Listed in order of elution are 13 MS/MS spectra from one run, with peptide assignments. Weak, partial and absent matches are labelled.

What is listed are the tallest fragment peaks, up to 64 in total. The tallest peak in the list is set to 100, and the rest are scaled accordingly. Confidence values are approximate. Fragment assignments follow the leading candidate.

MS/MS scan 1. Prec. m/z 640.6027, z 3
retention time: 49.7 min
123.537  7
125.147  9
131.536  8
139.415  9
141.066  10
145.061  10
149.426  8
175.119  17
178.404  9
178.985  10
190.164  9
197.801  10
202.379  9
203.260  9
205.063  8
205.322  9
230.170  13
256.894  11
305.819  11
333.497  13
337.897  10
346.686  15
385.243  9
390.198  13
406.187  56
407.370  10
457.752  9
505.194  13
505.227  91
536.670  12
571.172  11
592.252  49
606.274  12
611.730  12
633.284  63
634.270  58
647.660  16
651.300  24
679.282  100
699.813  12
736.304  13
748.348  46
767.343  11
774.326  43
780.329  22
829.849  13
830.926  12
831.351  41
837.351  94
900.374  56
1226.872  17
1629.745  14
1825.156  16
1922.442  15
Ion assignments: 145.061 [internal GS], 175.119 [y(1)], 205.063 [internal M(ox)G], 230.170 [tag ion], 390.198 [b(1)], 406.187 [y(3)], 505.227 [b(2)], 592.252 [y(5)], 606.274 [a(3)], 634.270 [b(3)], 679.282 [y(6)], 780.329 [y(7)], 837.351 [y(8)]
Ranking: {"(tmt)-C(cam)DERGSM(ox)GTSGEAC(cam)R isolated at M+2": 0.90}
PTMs: a TMT 6/10/11-plex tag on the N-terminus, carbamidomethylation on C1, oxidation on M7 and carbamidomethylation on C14
Protein: Basement membrane-specific heparan sulfate proteoglycan core protein (HSPG2, P98160)
Measured neutral mass: 1918.786 Da (M+2 peak)
Residues the ladder does not order: R4-M7, G11-E12, A13-C14

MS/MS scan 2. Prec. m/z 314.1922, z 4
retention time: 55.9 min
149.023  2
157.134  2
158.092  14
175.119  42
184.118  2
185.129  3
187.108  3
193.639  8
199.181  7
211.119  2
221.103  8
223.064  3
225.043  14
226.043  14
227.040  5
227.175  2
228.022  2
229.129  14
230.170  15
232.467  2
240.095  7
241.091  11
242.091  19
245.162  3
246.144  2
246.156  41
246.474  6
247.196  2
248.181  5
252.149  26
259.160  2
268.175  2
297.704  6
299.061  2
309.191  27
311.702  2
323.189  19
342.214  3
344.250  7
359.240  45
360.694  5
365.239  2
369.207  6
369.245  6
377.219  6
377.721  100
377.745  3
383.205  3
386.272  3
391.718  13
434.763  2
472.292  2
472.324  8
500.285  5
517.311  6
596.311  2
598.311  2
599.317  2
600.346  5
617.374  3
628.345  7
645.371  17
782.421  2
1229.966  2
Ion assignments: 157.134 [internal IA-CO], 158.092 [y(1)-NH3], 175.119 [y(1)], 185.129 [internal IA], 193.639 [b(1)(2+)], 199.181 [internal LI-CO], 227.175 [internal LI], 229.129 [y(2)-NH3], 230.170 [tag ion], 246.156 [y(2)], 259.160 [b(2)(2+)], 323.189 [b(3)(2+)], 342.214 [y(3)-NH3], 359.240 [y(3)], 383.205 [b(4)-NH3(2+)], 386.272 [b(1)], 391.718 [b(4)(2+)], 472.324 [y(4)], 500.285 [b(2)-NH3], 517.311 [b(2)], 617.374 [a(3)], 628.345 [b(3)-NH3], 645.371 [b(3)]
Ranking: {"(tmt)-RMQHLIAR": 0.99}
PTMs: a TMT 6/10/11-plex tag on the N-terminus
Mass error: +0.6 ppm
Protein: Pyruvate kinase PKM (PKM, P14618)
Measured neutral mass: 1252.740 Da
Residues the ladder does not order: none

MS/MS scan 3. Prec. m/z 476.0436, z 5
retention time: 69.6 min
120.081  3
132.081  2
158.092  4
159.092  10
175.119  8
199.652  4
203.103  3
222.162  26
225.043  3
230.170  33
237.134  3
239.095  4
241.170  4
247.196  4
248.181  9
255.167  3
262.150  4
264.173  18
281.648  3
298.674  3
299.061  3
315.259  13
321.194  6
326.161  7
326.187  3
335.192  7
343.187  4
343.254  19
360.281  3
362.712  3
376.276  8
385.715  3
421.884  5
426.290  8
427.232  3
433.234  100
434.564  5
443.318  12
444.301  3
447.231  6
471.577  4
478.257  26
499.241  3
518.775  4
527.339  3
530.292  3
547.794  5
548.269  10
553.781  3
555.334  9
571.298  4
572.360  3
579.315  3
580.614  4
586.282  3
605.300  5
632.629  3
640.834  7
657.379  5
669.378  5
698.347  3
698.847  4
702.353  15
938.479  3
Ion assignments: 158.092 [y(1)-NH3], 159.092 [imm. W], 175.119 [y(1)], 230.170 [tag ion], 262.150 [y(2)], 315.259 [a(1)], 343.187 [internal WR], 343.254 [b(1)], 426.290 [b(2)-CH4SO], 433.234 [y(11)(3+)], 447.231 [y(4)], 471.577 [y(12)(3+)], 478.257 [y(9)(2+)], 547.794 [y(10)-NH3(2+)], 555.334 [b(3)-CH4SO], 586.282 [y(15)(3+)], 605.300 [y(6)], 640.834 [y(11)-NH3(2+)], 669.378 [b(4)-CH4SO], 698.347 [y(12)-NH3(2+)], 698.847 [y(12)-NH3(2+) iso1], 702.353 [y(7)], 938.479 [y(9)-NH3]
Ranking: {"(tmt)-LM(ox)ENTEDWRPRPGTGQSR isolated at M+1": 0.80, "(tmt)-LMENTEDW(ox)RPRPGTGQSR isolated at M+1": 0.10}
Too few site-determining ions to place the modification firmly.
Protein: PDZ and LIM domain protein 7 (PDLIM7, Q9NR12)
Measured neutral mass: 2375.182 Da (M+1 peak)

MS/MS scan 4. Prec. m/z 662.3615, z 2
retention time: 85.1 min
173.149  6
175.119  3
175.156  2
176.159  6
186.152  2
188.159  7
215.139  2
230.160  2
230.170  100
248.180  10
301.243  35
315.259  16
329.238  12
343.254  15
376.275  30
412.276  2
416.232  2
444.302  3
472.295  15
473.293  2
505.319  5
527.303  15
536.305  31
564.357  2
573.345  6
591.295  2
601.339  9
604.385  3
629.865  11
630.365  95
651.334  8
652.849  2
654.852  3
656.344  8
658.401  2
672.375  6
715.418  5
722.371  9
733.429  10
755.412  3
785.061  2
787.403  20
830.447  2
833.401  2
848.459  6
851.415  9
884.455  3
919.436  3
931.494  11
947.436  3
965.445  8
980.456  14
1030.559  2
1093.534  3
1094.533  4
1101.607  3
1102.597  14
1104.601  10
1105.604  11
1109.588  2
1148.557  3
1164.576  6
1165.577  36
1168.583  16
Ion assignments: 230.170 [tag ion], 315.259 [a(1)], 343.254 [b(1)], 376.275 [y(1)], 444.302 [a(2)], 472.295 [b(2)], 536.305 [y(2)], 573.345 [a(3)], 601.339 [b(3)], 651.334 [y(3)], 652.849 [p-H2O(2+)], 672.375 [b(4)], 722.371 [y(4)], 787.403 [b(5)], 833.401 [y(5)-H2O], 851.415 [y(5)], 919.436 [a(6)], 947.436 [b(6)], 980.456 [y(6)]
Ranking: {"(tmt)-IEEADC(cam)K(tmt) isolated at M+1": 0.90}
PTMs: a TMT 6/10/11-plex tag on the N-terminus, carbamidomethylation on C6 and a TMT 6/10/11-plex tag on K7
Protein: Complement component C6 (C6, P13671)
Measured neutral mass: 1322.708 Da (M+1 peak)
Residues the ladder does not order: none

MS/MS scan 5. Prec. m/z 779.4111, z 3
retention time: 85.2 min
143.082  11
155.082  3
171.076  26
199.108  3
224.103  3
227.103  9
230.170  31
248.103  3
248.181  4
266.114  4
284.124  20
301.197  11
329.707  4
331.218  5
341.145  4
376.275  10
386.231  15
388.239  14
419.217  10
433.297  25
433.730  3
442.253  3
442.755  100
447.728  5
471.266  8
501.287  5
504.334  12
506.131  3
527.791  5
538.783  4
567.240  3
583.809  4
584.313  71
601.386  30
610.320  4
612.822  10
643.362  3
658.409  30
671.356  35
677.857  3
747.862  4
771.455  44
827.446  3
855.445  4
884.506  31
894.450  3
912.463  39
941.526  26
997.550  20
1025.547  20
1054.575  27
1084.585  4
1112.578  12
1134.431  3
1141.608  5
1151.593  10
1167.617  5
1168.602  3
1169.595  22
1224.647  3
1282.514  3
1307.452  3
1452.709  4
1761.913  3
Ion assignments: 143.082 [internal GP(ox)-CO], 155.082 [internal GP], 171.076 [internal GP(ox)], 199.108 [internal P(ox)P(ox)-CO], 227.103 [internal P(ox)P(ox)], 230.170 [tag ion], 284.124 [internal GP(ox)P(ox)], 301.197 [y(4)(2+)], 329.707 [y(5)(2+)], 331.218 [b(1)], 341.145 [internal GP(ox)P(ox)G], 376.275 [y(1)], 386.231 [y(6)(2+)], 388.239 [b(2)], 433.297 [y(2)], 442.755 [y(7)(2+)], 471.266 [y(8)(2+)], 501.287 [b(3)], 504.334 [y(3)], 527.791 [y(9)(2+)], 567.240 [internal P(ox)P(ox)GP(ox)P(ox)G], 584.313 [y(10)(2+)], 601.386 [y(4)], 612.822 [y(11)(2+)], 643.362 [a(5)], 658.409 [y(5)], 671.356 [b(5)], 771.455 [y(6)], 827.446 [a(7)], 855.445 [b(7)], 884.506 [y(7)], 894.450 [b(8)-H2O], 912.463 [b(8)], 941.526 [y(8)], 997.550 [a(9)], 1025.547 [b(9)], 1054.575 [y(9)], 1084.585 [a(10)], 1112.578 [b(10)], 1141.608 [a(11)], 1151.593 [b(11)-H2O], 1167.617 [y(10)], 1168.602 [p(2+)], 1169.595 [b(11)], 1224.647 [y(11)], 1452.709 [b(14)]
Ranking: {"(tmt)-TGP(ox)P(ox)GPSGISGP(ox)P(ox)GP(ox)P(ox)GPAGK(tmt)": 0.75}
Measured neutral mass: 2335.211 Da

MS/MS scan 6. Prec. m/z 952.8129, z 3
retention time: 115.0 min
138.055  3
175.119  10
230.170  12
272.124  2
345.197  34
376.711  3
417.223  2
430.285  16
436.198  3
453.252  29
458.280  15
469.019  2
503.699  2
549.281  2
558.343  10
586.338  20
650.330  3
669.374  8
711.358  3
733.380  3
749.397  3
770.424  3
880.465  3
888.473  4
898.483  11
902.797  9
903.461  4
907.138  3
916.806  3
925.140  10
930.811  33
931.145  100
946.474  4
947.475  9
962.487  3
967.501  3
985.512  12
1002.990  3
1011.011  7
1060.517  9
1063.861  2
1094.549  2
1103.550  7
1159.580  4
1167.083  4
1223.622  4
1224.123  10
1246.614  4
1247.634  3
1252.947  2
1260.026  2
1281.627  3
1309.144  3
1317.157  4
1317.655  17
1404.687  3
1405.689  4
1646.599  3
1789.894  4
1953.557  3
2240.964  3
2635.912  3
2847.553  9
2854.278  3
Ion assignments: 175.119 [y(1)], 230.170 [tag ion], 272.124 [internal PSS], 345.197 [b(1)], 430.285 [a(2)], 458.280 [b(2)], 558.343 [a(3)], 586.338 [b(3)], 669.374 [b(4)-CH4SO], 733.380 [b(4)], 770.424 [b(5)-CH4SO], 898.483 [b(6)-CH4SO], 930.811 [p-CH4SO(3+)], 931.145 [p-CH4SO(3+) iso1], 946.474 [p-NH3(3+)], 962.487 [b(6)], 1011.011 [y(19)(2+)], 1246.614 [y(23)-H2O(2+)], 1247.634 [b(9)]
Ranking: {"(tmt)-DIQM(ox)TQTPSSLSASLGDRVSISC(cam)R isolated at M+2": 0.85}
PTMs: a TMT 6/10/11-plex tag on the N-terminus, oxidation on M4 and carbamidomethylation on C23
Measured neutral mass: 2855.417 Da (M+2 peak)
Residues the ladder does not order: T7-S9, S10-C23

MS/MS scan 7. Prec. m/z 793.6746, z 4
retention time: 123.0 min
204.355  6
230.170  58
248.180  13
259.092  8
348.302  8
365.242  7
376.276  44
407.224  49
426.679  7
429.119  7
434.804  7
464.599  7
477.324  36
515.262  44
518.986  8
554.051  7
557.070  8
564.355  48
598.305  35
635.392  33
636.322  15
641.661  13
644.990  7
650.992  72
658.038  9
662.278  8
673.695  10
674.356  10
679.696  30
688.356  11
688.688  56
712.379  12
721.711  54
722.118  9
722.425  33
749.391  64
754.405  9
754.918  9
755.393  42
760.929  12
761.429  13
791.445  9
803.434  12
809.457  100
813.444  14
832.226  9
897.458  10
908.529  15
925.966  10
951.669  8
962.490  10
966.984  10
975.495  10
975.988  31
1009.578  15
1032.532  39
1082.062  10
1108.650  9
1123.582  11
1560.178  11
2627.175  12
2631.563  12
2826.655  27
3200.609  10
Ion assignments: 230.170 [tag ion], 376.276 [y(1)], 477.324 [y(2)], 564.355 [y(3)], 635.392 [y(4)], 688.356 [b(16)(3+)], 688.688 [b(16)(3+) iso1], 722.425 [y(5)], 754.918 [y(13)(2+)], 791.445 [y(6)-H2O], 809.457 [y(6)], 908.529 [y(7)], 966.984 [b(15)-NH3(2+)], 975.495 [b(15)(2+)], 975.988 [b(15)(2+) iso1], 1009.578 [y(8)], 1108.650 [y(9)], 1123.582 [b(18)-NH3(2+)]
Ranking: {"(tmt)-IRDTAMFFAHWGQ(deam)GTLVTVSSASTK(tmt) isolated at M+1": 0.75, "(tmt)-IRDTAMFFAHWGQGTLVTVSSASTK(tmt) isolated at M+2": 0.15}
The 1 Da shift has two readings: isotope or deamidation.
Protein: Immunoglobulin gamma-1 heavy chain (P0DOX5)
Measured neutral mass: 3170.669 Da (M+1 peak)

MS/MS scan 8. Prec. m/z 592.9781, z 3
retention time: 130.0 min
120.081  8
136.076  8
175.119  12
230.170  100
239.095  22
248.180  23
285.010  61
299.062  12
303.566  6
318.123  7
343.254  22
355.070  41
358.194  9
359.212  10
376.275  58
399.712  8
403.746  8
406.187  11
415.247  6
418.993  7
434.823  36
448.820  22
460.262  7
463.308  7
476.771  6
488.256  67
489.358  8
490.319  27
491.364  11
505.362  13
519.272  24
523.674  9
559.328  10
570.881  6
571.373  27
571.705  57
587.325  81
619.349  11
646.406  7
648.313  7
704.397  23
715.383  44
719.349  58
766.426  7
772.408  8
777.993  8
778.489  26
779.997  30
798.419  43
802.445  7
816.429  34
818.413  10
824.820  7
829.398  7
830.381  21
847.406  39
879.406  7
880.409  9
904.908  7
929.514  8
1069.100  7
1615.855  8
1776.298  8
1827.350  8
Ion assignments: 175.119 [y(1)], 230.170 [tag ion], 318.123 [y(2)-NH3], 359.212 [b(1)], 406.187 [y(3)], 460.262 [a(2)], 488.256 [b(2)], 519.272 [y(4)], 559.328 [a(3)], 587.325 [b(3)], 648.313 [y(5)], 715.383 [b(4)], 719.349 [y(6)], 798.419 [b(5)-H2O], 816.429 [b(5)], 829.398 [y(7)-H2O], 830.381 [y(7)-NH3], 847.406 [y(7)], 929.514 [b(6)]
Ranking: {"(tmt)-EEVQTLQAELAC(cam)R isolated at M+1": 0.99}
PTMs: a TMT 6/10/11-plex tag on the N-terminus and carbamidomethylation on C12
Protein: Coiled-coil domain-containing protein 186 (CCDC186, Q7Z3E2)
Measured neutral mass: 1775.912 Da (M+1 peak)
Residues the ladder does not order: A11-C12

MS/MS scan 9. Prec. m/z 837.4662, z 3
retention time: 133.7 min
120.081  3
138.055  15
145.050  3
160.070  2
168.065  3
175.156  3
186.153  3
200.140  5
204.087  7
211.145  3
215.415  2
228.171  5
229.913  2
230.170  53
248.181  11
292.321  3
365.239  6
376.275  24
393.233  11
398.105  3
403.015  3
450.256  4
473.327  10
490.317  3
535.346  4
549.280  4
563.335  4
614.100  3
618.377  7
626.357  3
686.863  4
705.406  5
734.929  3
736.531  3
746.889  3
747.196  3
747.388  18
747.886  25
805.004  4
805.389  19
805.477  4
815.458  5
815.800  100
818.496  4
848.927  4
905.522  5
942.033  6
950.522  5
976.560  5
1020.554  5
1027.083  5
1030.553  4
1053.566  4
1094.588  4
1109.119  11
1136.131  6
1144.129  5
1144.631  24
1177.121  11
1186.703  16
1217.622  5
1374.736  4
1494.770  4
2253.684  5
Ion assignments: 230.170 [tag ion], 365.239 [a(1)], 376.275 [y(1)], 393.233 [b(1)], 450.256 [b(2)], 535.346 [a(3)], 563.335 [b(3)], 618.377 [y(4)], 705.406 [y(5)], 815.800 [p-CH4SO(3+)], 818.496 [y(6)], 905.522 [y(7)], 976.560 [y(8)], 1020.554 [b(8)], 1186.703 [y(10)]
Ranking: {"(tmt)-YGISGELAM(ox)RPLASLSGGQK(tmt) isolated at M+1": 0.98}
PTMs: a TMT 6/10/11-plex tag on the N-terminus, oxidation on M9 and a TMT 6/10/11-plex tag on K20
Protein: ATP-binding cassette sub-family F member 3 (ABCF3, Q9NUQ8)
Measured neutral mass: 2509.377 Da (M+1 peak)
Residues the ladder does not order: S4-A8, M9-R10, P11-L12, G17-Q19

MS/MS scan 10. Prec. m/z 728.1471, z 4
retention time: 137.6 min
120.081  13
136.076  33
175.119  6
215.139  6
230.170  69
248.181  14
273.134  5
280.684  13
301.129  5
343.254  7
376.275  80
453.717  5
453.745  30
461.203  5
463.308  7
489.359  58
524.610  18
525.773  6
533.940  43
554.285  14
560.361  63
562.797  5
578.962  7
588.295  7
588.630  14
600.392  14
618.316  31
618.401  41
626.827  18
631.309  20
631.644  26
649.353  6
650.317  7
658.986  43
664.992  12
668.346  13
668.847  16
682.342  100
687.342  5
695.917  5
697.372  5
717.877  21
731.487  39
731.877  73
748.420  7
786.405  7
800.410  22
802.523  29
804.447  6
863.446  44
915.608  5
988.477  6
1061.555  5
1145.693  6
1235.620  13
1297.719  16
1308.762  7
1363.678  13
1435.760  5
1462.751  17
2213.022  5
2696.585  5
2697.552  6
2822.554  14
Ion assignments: 136.076 [imm. Y], 215.139 [internal TL], 230.170 [tag ion], 273.134 [internal HY-CO], 301.129 [internal HY], 343.254 [b(1)], 376.275 [y(1)], 453.745 [b(5)(2+)], 489.359 [y(2)], 525.773 [b(7)(2+)], 533.940 [b(12)(3+)], 554.285 [b(8)(2+)], 588.295 [b(13)(3+)], 588.630 [b(13)(3+) iso1], 600.392 [y(3)-H2O], 618.316 [b(9)(2+)], 618.401 [y(3)], 631.309 [b(14)(3+)], 631.644 [b(14)(3+) iso1], 664.992 [b(15)(3+)], 682.342 [b(10)(2+)], 731.487 [y(4)], 731.877 [b(11)(2+)], 800.410 [b(12)(2+)], 802.523 [y(5)], 915.608 [y(6)], 988.477 [b(15)-NH3(2+)], 1145.693 [y(8)], 1235.620 [b(9)], 1308.762 [y(9)], 1363.678 [b(10)], 1462.751 [b(11)]
Ranking: {"(tmt)-LYREDGSGQQVHYETLALELK(tmt) isolated at M+2": 0.99}
PTMs: a TMT 6/10/11-plex tag on the N-terminus and a TMT 6/10/11-plex tag on K21
Protein: Nesprin-2 (SYNE2, Q8WXH0)
Measured neutral mass: 2908.559 Da (M+2 peak)
Residues the ladder does not order: Y2-D5, G6-S7

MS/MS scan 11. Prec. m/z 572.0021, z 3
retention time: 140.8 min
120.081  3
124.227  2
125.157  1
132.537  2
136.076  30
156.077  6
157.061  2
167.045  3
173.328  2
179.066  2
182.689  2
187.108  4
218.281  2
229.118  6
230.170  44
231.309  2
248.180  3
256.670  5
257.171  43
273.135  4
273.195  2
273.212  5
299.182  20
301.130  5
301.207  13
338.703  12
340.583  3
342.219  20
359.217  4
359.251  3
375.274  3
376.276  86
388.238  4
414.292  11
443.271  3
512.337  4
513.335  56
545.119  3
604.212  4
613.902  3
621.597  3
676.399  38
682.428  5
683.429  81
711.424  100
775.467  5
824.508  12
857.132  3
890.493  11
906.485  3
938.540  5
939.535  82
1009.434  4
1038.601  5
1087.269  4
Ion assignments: 136.076 [imm. Y], 229.118 [internal ID], 230.170 [tag ion], 257.171 [y(2)(2+)], 273.135 [internal YH-CO], 273.212 [a(1)], 301.130 [internal YH], 301.207 [b(1)], 338.703 [y(3)(2+)], 359.251 [y(1)-NH3], 376.276 [y(1)], 388.238 [y(4)(2+)], 414.292 [b(2)], 513.335 [y(2)], 676.399 [y(3)], 683.429 [a(5)], 711.424 [b(5)], 775.467 [y(4)], 824.508 [b(6)], 890.493 [y(5)], 939.535 [b(7)], 1038.601 [b(8)]
Ranking: {"(tmt)-ALN(-nh3)SIIDVYHK(tmt)": 0.70}
Measured neutral mass: 1712.984 Da

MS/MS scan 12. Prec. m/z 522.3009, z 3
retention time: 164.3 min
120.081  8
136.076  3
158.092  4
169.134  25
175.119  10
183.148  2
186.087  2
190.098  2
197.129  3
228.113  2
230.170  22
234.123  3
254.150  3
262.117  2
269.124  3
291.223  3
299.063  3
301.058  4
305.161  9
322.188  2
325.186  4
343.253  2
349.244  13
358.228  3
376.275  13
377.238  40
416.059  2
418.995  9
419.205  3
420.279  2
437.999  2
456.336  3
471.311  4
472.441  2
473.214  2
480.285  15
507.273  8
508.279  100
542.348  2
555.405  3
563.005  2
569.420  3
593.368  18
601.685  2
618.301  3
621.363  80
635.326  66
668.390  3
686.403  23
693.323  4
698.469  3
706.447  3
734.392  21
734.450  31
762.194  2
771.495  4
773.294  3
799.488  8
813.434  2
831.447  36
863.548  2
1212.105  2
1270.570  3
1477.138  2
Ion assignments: 120.081 [imm. F], 158.092 [y(1)-NH3], 169.134 [internal PV-CO], 175.119 [y(1)], 186.087 [internal AN], 197.129 [internal PV], 230.170 [tag ion], 234.123 [internal NF-CO], 254.150 [internal PVG], 262.117 [internal NF], 305.161 [y(2)-NH3], 322.188 [y(2)], 325.186 [internal PVGA], 349.244 [a(1)], 377.238 [b(1)], 419.205 [y(3)-NH3], 480.285 [a(2)], 507.273 [y(4)], 508.279 [b(2)], 593.368 [a(3)], 618.301 [y(6)-NH3], 621.363 [b(3)], 635.326 [y(6)], 734.392 [y(7)], 734.450 [b(4)], 831.447 [y(8)]
Ranking: {"(tmt)-FMILPVGAANFR": 0.99}
PTMs: a TMT 6/10/11-plex tag on the N-terminus
Mass error: +0.7 ppm
Protein: Alpha-enolase (ENO1, P06733)
Measured neutral mass: 1563.881 Da
Residues the ladder does not order: G7-A8, A9-N10

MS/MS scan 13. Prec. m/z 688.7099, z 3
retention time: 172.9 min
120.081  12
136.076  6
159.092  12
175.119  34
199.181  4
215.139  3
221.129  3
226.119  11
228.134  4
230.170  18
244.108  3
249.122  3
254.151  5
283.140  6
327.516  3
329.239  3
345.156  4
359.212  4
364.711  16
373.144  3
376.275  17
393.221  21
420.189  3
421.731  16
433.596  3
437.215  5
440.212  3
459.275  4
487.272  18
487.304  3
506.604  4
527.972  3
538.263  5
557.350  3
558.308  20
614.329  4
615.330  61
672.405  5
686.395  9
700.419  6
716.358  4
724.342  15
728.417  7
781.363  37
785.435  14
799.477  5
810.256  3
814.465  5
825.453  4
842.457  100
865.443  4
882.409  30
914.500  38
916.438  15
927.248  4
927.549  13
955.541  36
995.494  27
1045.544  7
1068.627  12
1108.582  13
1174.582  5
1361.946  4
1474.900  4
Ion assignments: 120.081 [imm. F], 159.092 [imm. W], 175.119 [y(1)], 215.139 [internal LT], 221.129 [internal TF-CO], 228.134 [internal GLG], 230.170 [tag ion], 244.108 [internal GW], 249.122 [internal TF], 345.156 [internal TGW], 359.212 [b(1)], 420.189 [y(3)-NH3], 437.215 [y(3)], 459.275 [a(3)], 487.272 [b(3)], 538.263 [y(4)], 558.308 [b(4)], 615.330 [b(5)], 700.419 [a(6)], 724.342 [y(5)], 728.417 [b(6)], 781.363 [y(6)], 785.435 [b(7)], 814.465 [a(8)], 842.457 [b(8)], 882.409 [y(7)], 927.549 [a(9)], 955.541 [b(9)], 995.494 [y(8)], 1068.627 [b(10)], 1108.582 [y(9)]
Ranking: {"(tmt)-EGAAGLGGLLLTGWTFDR isolated at M+1": 0.99}
PTMs: a TMT 6/10/11-plex tag on the N-terminus
Protein: Plexin-C1 (PLXNC1, O60486)
Measured neutral mass: 2063.108 Da (M+1 peak)
Residues the ladder does not order: G2-A3, F16-D17

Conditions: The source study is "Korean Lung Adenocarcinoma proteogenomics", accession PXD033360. Species: Homo sapiens. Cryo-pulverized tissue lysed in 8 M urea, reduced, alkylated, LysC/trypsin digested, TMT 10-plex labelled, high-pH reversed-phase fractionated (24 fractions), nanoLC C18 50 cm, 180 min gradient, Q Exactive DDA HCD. Sample details: material: lung tissue; clinical group: never-smoker lung adenocarcinoma without EGFR or ALK alteration; extract: tryptic peptides, high-pH reversed-phase fraction, global proteome; fraction: 12. Digest: trypsin. The instrument in this experiment was Q Exactive; ions were fragmented by HCD.